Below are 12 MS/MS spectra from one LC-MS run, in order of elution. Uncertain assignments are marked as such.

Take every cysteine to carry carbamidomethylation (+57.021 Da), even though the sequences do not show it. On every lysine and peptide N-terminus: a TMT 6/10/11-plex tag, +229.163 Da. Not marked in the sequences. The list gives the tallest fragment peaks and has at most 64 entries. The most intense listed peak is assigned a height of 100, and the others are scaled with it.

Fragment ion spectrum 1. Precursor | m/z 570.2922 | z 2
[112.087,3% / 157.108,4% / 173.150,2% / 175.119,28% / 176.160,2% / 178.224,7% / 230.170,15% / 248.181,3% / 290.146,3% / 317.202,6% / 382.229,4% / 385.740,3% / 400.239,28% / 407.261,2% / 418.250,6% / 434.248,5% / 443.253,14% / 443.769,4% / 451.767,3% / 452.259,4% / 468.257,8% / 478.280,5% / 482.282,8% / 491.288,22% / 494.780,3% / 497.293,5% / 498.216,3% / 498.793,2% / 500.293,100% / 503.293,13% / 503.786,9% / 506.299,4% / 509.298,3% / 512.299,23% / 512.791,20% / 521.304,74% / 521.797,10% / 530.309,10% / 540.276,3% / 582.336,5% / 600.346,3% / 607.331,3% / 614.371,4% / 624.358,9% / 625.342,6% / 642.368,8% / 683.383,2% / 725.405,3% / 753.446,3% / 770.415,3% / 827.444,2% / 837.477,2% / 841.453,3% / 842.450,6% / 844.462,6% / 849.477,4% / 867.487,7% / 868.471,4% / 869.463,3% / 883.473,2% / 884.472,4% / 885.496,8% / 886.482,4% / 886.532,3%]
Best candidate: ST(+79.97)PVRDR, confident, 99%
Precursor error: -0.0 ppm; Share of listed intensity explained: 37%; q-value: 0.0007; Protein match: Apoptotic chromatin condensation inducer in the nucleus (Acin1, Q9JIX8)
Peak labels: y(1)+ (175.119), y(2)+ (290.146), y(5)+ (642.368), b(1)+ (317.202), b(2)+ (498.216), y(1)-H2O+ (157.108), y(5)-H2O+ (624.358), y(5)-NH3+ (625.342), y(6)-H3PO4+ (725.405), b(2)-H3PO4+ (400.239), b(3)-H3PO4+ (497.293), b(6)-H3PO4+ (867.487), b(6)-H3PO4++ (434.248), prec-H3PO4++ (521.304), internal PVRD (468.257), imm R-NH3 (112.087), intact tag (230.170)

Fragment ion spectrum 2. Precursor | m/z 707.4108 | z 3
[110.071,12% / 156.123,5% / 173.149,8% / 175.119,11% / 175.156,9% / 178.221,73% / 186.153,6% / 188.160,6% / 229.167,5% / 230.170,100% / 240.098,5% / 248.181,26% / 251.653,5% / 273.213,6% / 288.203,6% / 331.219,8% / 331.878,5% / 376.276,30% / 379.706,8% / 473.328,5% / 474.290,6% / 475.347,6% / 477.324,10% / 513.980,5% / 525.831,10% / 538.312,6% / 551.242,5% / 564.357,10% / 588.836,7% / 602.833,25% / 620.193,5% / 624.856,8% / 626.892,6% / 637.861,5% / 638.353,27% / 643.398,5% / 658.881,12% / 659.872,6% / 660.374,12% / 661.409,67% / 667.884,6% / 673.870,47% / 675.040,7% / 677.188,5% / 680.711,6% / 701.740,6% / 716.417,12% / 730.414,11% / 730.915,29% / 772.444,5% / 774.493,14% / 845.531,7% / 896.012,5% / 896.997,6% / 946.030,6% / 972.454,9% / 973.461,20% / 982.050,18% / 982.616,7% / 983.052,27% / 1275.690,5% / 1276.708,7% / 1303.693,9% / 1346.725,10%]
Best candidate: TGNSEKEAALPSTK, confident, 99%
Precursor error: +0.6 ppm; Share of listed intensity explained: 45%; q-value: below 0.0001; Protein match: Pre-mRNA 3'-end-processing factor FIP1 (Fip1l1, Q9D824)
Peak labels: y(1)+ (376.276), y(2)+ (477.324), y(3)+ (564.357), y(4)+ (661.409), y(5)+ (774.493), y(6)+ (845.531), b(1)+ (331.219), b(6)++ (538.312), b(7)++ (602.833), b(8)+ (1275.690), b(8)++ (638.353), b(9)+ (1346.725), b(9)++ (673.870), b(10)++ (730.414), y(4)-H2O+ (643.398), a(3)+ (474.290), prec-NH3+++ (701.740), intact tag (230.170)

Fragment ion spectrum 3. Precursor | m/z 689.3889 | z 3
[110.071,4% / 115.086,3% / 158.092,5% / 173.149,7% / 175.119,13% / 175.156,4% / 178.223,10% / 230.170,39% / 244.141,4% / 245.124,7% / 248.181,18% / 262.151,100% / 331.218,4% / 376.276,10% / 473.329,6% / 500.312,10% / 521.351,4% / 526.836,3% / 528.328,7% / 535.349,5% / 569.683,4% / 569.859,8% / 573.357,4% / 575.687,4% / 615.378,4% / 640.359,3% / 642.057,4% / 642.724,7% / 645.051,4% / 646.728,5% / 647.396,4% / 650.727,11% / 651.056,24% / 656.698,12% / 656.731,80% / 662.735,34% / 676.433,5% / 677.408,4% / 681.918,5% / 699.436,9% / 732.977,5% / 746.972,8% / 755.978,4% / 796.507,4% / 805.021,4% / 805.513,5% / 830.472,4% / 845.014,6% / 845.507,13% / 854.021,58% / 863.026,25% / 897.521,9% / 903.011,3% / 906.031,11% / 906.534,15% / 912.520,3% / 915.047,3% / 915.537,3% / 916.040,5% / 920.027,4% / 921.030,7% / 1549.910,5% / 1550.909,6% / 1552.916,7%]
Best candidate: TQRPKS(+79.97)LQLVDSR, confident, 99%
Precursor error: -0.1 ppm; Share of listed intensity explained: 49%; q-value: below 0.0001; Protein match: Dedicator of cytokinesis protein 5 (Dock5, B2RY04)
Peak labels: y(1)+ (175.119), y(2)+ (262.151), y(7)+ (830.472), b(1)+ (331.218), b(3)+ (615.378), b(5)++ (535.349), b(11)++ (903.011), y(1)-NH3+ (158.092), y(2)-H2O+ (244.141), y(2)-NH3+ (245.124), y(10)-H3PO4++ (677.408), b(5)-NH3++ (526.836), b(6)-H3PO4++ (569.859), b(9)-H3PO4++ (746.972), b(10)-H3PO4++ (796.507), b(11)-H3PO4++ (854.021), prec-H3PO4+++ (656.731), intact tag (230.170)

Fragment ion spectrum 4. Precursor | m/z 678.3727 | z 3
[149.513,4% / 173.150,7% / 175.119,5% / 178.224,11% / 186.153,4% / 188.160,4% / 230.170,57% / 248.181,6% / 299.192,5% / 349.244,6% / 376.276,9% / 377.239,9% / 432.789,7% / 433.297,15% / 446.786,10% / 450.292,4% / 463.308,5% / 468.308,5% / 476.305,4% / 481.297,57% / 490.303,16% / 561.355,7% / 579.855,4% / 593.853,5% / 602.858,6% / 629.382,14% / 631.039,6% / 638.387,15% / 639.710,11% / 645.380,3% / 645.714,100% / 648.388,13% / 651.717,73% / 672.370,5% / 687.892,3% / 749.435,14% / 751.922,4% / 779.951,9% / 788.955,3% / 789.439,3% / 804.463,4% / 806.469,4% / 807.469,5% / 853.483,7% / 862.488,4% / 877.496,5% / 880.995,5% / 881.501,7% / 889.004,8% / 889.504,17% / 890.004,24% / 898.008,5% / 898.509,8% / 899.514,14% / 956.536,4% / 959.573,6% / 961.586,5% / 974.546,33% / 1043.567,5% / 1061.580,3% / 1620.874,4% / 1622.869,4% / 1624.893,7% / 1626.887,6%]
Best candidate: FTGKS(+79.97)PQTSQGK, confident, 98%
Precursor error: -0.0 ppm; Share of listed intensity explained: 51%; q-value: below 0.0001; Protein match: Pumilio homolog 3 (Pum3, Q8BKS9)
Peak labels: y(1)+ (376.276), y(2)+ (433.297), y(3)+ (561.355), y(4)+ (648.388), y(5)+ (749.435), y(6)+ (877.496), y(7)+ (974.546), b(1)+ (377.239), b(4)++ (446.786), y(7)-H2O+ (956.536), y(8)-H3PO4+ (1043.567), y(11)-H3PO4++ (779.951), b(5)-H3PO4+ (961.586), b(5)-H3PO4++ (481.297), b(7)-H3PO4++ (593.853), b(9)-H3PO4++ (687.892), b(10)-H3PO4++ (751.922), a(1)+ (349.244), a(2)+ (450.292), prec-H3PO4+++ (645.714), prec-H2O+++ (672.370), intact tag (230.170)

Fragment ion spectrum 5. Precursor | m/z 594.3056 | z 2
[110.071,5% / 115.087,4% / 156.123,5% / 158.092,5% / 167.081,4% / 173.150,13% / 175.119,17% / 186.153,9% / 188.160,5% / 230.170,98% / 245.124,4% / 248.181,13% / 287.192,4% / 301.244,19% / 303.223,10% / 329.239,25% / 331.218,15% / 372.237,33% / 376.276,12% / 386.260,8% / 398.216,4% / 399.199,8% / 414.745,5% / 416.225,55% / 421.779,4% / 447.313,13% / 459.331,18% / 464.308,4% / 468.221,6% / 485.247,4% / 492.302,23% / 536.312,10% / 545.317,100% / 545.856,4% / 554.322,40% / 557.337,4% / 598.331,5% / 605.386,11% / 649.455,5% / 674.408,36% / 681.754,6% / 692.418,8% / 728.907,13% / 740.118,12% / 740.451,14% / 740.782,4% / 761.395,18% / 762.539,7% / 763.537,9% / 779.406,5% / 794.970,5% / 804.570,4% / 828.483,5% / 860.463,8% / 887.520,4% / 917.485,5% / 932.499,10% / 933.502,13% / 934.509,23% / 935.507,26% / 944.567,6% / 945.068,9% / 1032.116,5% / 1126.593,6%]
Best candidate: VYLS(+79.97)PGSR, confident, 99%
Precursor error: +1.4 ppm; Share of listed intensity explained: 49%; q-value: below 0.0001
Peak labels: y(1)+ (175.119), y(4)+ (416.225), b(1)+ (329.239), b(2)+ (492.302), b(3)+ (605.386), y(1)-NH3+ (158.092), y(2)-NH3+ (245.124), y(4)-H2O+ (398.216), y(4)-NH3+ (399.199), y(5)-H3PO4+ (485.247), y(6)-H3PO4+ (598.331), y(7)-H3PO4+ (761.395), b(4)-H3PO4+ (674.408), b(6)-H3PO4+ (828.483), a(1)+ (301.244), a(2)+ (464.308), prec-H3PO4++ (545.317), intact tag (230.170)

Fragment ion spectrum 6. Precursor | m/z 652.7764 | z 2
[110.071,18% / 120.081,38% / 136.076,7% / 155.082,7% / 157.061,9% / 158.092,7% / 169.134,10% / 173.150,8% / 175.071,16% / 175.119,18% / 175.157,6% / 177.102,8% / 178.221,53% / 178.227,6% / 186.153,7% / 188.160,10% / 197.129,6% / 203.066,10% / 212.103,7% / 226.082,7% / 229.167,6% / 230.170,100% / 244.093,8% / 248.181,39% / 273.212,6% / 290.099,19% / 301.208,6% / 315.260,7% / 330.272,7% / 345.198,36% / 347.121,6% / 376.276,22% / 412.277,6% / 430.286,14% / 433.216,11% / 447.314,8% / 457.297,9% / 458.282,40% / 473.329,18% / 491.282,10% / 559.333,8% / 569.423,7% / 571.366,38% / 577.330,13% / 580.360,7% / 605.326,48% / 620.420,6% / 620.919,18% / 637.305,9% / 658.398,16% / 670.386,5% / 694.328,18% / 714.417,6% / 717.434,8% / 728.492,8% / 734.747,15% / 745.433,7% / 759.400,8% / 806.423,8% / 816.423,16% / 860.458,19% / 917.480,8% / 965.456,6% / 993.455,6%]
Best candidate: DIISSDGDS(+79.97)S, possible, 55%; alternatively DIISSDGDSS(+79.97), possible, 45%
The fragments leave the site open.
Protein match: HIRA-interacting protein 3 (Hirip3, Q8BLH7)
Peak labels (first sequence): b(1)+ (345.198), b(2)+ (458.282), b(3)+ (571.366), b(4)+ (658.398), b(5)+ (745.433), b(6)+ (860.458), b(7)+ (917.480), y(2)-H3PO4+ (175.071), y(3)-H3PO4+ (290.099), y(4)-H3PO4+ (347.121), a(2)+ (430.286), a(5)+ (717.434), intact tag (230.170)

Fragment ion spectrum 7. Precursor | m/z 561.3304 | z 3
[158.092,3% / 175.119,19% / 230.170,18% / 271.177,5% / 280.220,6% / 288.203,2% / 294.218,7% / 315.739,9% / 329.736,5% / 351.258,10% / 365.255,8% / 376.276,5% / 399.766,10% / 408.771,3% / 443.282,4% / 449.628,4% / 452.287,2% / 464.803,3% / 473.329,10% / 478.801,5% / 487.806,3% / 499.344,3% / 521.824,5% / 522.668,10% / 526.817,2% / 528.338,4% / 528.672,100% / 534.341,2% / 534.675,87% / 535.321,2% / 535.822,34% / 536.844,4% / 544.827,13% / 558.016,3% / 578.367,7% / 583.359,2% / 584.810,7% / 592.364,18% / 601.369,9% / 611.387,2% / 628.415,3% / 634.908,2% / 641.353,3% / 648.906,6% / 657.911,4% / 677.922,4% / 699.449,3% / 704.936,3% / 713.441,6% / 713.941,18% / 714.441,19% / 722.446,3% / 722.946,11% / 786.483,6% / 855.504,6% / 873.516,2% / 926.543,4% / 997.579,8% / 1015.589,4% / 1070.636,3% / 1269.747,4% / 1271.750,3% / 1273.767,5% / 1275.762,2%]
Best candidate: KAAS(+79.97)SANLLLR, probable, 95%
Precursor error: +0.0 ppm; Share of listed intensity explained: 49%; Protein match: Echinoderm microtubule-associated protein-like 3 (Eml3, Q8VC03)
Peak labels: y(1)+ (175.119), y(2)+ (288.203), y(5)+ (628.415), y(6)+ (699.449), y(7)+ (786.483), b(1)++ (294.218), b(2)++ (329.736), b(3)++ (365.255), b(7)++ (584.810), b(8)++ (641.353), y(1)-NH3+ (158.092), y(2)-NH3+ (271.177), y(5)-NH3+ (611.387), y(8)-H3PO4+ (855.504), y(9)-H3PO4+ (926.543), y(10)-H3PO4+ (997.579), b(4)-H3PO4++ (399.766), b(5)-H3PO4++ (443.282), b(6)-H3PO4++ (478.801), b(7)-H3PO4+ (1070.636), b(7)-H3PO4++ (535.822), b(8)-H3PO4++ (592.364), b(9)-H3PO4++ (648.906), prec-H3PO4+++ (528.672), intact tag (230.170)

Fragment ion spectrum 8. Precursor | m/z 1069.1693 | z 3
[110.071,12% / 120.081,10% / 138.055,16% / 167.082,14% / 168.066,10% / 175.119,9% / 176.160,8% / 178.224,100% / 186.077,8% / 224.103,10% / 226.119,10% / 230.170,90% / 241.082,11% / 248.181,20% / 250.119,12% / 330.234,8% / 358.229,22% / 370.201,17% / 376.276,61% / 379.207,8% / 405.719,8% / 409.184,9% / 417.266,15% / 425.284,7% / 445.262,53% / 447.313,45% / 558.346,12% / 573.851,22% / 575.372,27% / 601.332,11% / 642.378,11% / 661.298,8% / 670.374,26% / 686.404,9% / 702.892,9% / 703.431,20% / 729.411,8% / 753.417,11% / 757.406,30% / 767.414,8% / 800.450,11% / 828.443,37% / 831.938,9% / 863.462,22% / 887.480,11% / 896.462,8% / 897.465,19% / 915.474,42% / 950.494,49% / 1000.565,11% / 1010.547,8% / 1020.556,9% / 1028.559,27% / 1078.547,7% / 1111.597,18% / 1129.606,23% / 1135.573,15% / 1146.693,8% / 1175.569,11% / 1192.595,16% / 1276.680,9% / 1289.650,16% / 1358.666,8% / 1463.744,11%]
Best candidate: QSPQSASLTFGEGTES(+79.97)PGGQSCQQAK, probable, 95%
Precursor error: +1.9 ppm; Share of listed intensity explained: 68%; Protein match: FERM, ARHGEF and pleckstrin domain-containing protein 1 (Farp1, F8VPU2)
Peak labels: y(1)+ (376.276), y(2)+ (447.313), y(3)+ (575.372), y(4)+ (703.431), y(5)+ (863.462), y(6)+ (950.494), y(7)+ (1078.547), y(8)+ (1135.573), y(9)+ (1192.595), y(10)+ (1289.650), b(1)+ (358.229), b(2)+ (445.262), b(4)+ (670.374), b(5)+ (757.406), b(6)+ (828.443), b(7)+ (915.474), b(8)+ (1028.559), b(9)+ (1129.606), b(10)+ (1276.680), y(3)-NH3+ (558.346), y(4)-NH3+ (686.404), y(9)-NH3+ (1175.569), y(11)-H3PO4+ (1358.666), b(7)-H2O+ (897.465), b(8)-H2O+ (1010.547), b(9)-H2O+ (1111.597), a(1)+ (330.234), a(2)+ (417.266), a(4)+ (642.378), a(5)+ (729.411), a(6)+ (800.450), a(7)+ (887.480), a(8)+ (1000.565), internal PQ (226.119), imm F (120.081), intact tag (230.170)

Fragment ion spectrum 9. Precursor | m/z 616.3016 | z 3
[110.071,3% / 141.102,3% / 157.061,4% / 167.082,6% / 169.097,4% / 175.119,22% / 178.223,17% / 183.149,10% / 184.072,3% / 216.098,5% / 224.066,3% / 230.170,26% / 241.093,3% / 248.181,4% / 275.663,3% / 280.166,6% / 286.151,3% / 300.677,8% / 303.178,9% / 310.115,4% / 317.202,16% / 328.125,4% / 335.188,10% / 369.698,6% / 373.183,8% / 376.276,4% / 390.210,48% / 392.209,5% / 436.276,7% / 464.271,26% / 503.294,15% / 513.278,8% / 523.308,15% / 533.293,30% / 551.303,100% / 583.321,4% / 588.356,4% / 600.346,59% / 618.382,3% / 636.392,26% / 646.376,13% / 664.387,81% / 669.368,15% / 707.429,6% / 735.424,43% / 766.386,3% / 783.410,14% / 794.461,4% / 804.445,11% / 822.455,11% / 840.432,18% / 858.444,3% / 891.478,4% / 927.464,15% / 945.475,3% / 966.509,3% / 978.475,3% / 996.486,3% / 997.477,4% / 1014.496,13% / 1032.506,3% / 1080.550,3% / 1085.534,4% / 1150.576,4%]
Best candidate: SFSLASSGNS(+79.97)PISQR, confident, 99%
Precursor error: +0.3 ppm; Share of listed intensity explained: 84%; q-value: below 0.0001; Protein match: Oxysterol-binding protein-related protein 11 (Osbpl11, Q8CI95)
Peak labels: y(1)+ (175.119), y(2)+ (303.178), y(3)+ (390.210), y(4)+ (503.294), y(5)+ (600.346), y(5)++ (300.677), b(1)+ (317.202), b(2)+ (464.271), b(3)+ (551.303), b(4)+ (664.387), b(5)+ (735.424), b(6)+ (822.455), b(8)+ (966.509), b(9)+ (1080.550), y(2)-NH3+ (286.151), y(3)-NH3+ (373.183), y(5)-NH3+ (583.321), y(6)-H3PO4+ (669.368), y(6)-H3PO4++ (335.188), y(7)-H3PO4+ (783.410), y(7)-H3PO4++ (392.209), y(8)-H3PO4+ (840.432), y(9)-H3PO4+ (927.464), y(10)-H3PO4+ (1014.496), y(11)-H3PO4+ (1085.534), b(3)-H2O+ (533.293), b(4)-H2O+ (646.376), b(6)-H2O+ (804.445), b(7)-H2O+ (891.478), a(2)+ (436.276), a(3)+ (523.308), a(4)+ (636.392), a(5)+ (707.429), a(6)+ (794.461), internal SQ (216.098), intact tag (230.170)

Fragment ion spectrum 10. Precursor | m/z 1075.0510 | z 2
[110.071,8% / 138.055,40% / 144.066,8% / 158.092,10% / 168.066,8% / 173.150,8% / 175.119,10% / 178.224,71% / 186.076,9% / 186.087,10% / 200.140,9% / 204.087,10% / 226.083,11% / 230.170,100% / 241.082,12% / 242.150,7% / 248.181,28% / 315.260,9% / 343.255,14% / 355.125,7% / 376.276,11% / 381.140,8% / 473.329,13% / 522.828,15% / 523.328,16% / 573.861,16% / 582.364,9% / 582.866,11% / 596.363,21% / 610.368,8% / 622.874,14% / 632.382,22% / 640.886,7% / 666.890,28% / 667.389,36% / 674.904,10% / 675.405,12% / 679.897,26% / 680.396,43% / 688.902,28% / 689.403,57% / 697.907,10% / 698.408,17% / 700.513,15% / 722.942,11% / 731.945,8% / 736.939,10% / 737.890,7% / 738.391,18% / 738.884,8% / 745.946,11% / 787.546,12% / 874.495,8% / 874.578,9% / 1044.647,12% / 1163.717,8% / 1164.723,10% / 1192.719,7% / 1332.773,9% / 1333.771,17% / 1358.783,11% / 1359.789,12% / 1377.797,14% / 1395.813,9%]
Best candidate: LKSSTS(+79.97)FANIQENAT, possible, 55%; alternatively LKSST(+79.97)SFANIQENAT, unlikely, 35%; alternatively another sequence or form, unlikely, 10%
The fragments leave the site open.
Protein match: Osteopetrosis-associated transmembrane protein 1 (Ostm1, Q8BGT0)
Peak labels (first sequence): b(1)+ (343.255), b(2)+ (700.513), b(3)+ (787.546), b(4)+ (874.578), b(9)++ (737.890), b(6)-H3PO4+ (1044.647), b(7)-H3PO4++ (596.363), b(9)-H3PO4++ (688.902), a(1)+ (315.260), intact tag (230.170)

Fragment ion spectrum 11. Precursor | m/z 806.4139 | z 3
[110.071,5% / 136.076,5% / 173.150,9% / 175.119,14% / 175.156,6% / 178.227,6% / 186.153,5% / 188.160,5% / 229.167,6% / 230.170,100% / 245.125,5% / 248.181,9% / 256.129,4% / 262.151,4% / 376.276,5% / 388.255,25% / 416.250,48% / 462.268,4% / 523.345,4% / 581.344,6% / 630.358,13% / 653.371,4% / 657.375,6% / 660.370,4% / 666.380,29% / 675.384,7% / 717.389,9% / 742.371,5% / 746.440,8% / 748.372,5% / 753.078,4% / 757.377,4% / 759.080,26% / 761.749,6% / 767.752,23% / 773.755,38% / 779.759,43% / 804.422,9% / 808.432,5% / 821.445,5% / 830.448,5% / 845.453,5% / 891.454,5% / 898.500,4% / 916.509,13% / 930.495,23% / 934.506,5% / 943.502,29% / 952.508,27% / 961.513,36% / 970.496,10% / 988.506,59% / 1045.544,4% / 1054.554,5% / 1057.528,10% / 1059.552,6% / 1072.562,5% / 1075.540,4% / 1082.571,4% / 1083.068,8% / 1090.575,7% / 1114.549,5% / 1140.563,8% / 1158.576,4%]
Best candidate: WPFSGKTS(+79.97)PSSSPASLSR, likely, 80%; alternatively WPFSGKT(+79.97)SPSSSPASLSR, unlikely, 15%
The fragments leave the site open.
Protein match: Choline-phosphate cytidylyltransferase A (Pcyt1a, P49586)
Peak labels (first sequence): y(1)+ (175.119), y(2)+ (262.151), y(4)+ (462.268), y(6)+ (630.358), y(7)+ (717.389), y(9)+ (891.454), y(10)+ (988.506), b(1)+ (416.250), b(3)+ (660.370), b(5)+ (804.422), b(6)++ (581.344), y(2)-NH3+ (245.125), y(10)-H2O+ (970.496), y(11)-H3PO4+ (1057.528), y(12)-H3PO4+ (1158.576), y(15)-H3PO4++ (830.448), y(17)-H3PO4++ (952.508), b(8)-H3PO4++ (666.380), b(12)-H3PO4++ (845.453), a(1)+ (388.255), prec-H3PO4+++ (773.755), internal SPA (256.129), internal PFSGK (746.440), intact tag (230.170)

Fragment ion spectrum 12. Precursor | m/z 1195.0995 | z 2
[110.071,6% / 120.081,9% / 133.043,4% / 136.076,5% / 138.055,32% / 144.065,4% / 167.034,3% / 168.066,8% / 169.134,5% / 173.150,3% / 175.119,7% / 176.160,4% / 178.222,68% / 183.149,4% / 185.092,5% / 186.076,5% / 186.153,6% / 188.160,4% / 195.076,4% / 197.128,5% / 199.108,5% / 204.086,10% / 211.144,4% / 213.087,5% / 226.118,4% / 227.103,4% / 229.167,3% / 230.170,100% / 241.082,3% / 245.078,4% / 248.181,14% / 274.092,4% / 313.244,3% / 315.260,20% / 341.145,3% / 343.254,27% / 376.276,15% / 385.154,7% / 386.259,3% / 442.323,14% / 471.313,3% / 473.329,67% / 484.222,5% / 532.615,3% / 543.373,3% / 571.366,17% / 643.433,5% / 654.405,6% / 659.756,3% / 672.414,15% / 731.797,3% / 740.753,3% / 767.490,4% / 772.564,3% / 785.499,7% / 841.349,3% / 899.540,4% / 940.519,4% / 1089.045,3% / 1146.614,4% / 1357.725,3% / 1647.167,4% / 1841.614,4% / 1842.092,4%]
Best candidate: IVETINS(+79.97)DSDSEFGIPK, possible, 40%; alternatively IVETINSDS(+79.97)DSEFGIPK, unlikely, 30%; alternatively IVETINSDSDS(+79.97)EFGIPK, unlikely, 25%
The fragments leave the site open.
Protein match: DNA topoisomerase 2-beta (Top2b, Q64511)
Peak labels (first sequence): y(1)+ (376.276), y(2)+ (473.329), y(4)+ (643.433), b(1)+ (343.254), b(2)+ (442.323), b(3)+ (571.366), b(4)+ (672.414), b(5)+ (785.499), b(6)+ (899.540), b(4)-H2O+ (654.405), b(5)-H2O+ (767.490), a(1)+ (315.260), a(3)+ (543.373), imm F (120.081), intact tag (230.170)

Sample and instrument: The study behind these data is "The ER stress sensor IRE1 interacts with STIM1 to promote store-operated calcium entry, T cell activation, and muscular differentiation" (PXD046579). The sample comes from Mus musculus. Phosphoproteomic comparison of IRE1 knockout mouse embryonic fibroblasts with knockout cells re-expressing HA-tagged IRE1, grown in 25 mM glucose medium. Biological replicates of both genotypes were TMT-labelled, pooled and analysed in a single multiplexed run after phosphopeptide enrichment. Lysis, trypsin digestion, TMT labelling, pooling, Fe-NTA phosphopeptide enrichment; nanoLC C18 180 min gradient on Orbitrap Fusion Lumos, DDA with HCD MS2 in Orbitrap. Recorded for this sample: strain: mouse embryonic fibroblasts; material: cells; medium: 25 mM glucose medium; extract: Fe-NTA phosphopeptide enrichment; mixed genotypes: IRE1 knockout and IRE1 knockout with IRE1-HA re-expression. Proteolytic enzyme: trypsin. MS instrument: Orbitrap Fusion Lumos | fragmentation: HCD.